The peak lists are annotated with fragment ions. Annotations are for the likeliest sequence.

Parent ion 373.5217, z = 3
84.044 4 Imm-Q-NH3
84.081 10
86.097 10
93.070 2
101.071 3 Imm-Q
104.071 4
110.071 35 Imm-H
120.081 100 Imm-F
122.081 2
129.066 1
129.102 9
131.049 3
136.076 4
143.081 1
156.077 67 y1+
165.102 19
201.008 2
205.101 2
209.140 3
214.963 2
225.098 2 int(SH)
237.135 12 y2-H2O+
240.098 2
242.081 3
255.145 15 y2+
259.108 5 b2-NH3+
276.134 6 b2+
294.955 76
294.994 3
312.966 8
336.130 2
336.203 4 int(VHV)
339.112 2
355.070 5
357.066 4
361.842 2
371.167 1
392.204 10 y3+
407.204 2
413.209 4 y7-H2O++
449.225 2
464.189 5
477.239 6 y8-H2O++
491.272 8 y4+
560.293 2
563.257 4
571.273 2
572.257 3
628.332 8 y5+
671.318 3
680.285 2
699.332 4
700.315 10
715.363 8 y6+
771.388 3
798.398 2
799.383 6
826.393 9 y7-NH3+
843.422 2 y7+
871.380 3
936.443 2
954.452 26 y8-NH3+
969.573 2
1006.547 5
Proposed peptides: {"FQQSHVHVH": 0.99}
Modifications: none; Molecular formula: C50H71N17O13; Calculated mass: 1117.5417 Da; Cleavages seen: 7 of 8; Protein: Endoplasmic reticulum-Golgi intermediate compartment protein 3 (ERGIC3, Q9Y282); Location: 222-230; Measured neutral mass: 1117.543 Da

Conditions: Organisms in this study: Homo sapiens and Human immunodeficiency virus 1. Sample conditions: strain: CD4.221-C*12:02; material: B lymphoblastoid cells; treatment: HIV-1 NL4-3 PolV472A infection; genotype: virus Pol V472A mutant; time: 3 days post infection; extract: HLA class I peptides (W6/32 immunoprecipitation); fraction: odd fraction pool. The peptides under study were measured in the absence of a protease digestion step. Instrument used: Q Exactive HF.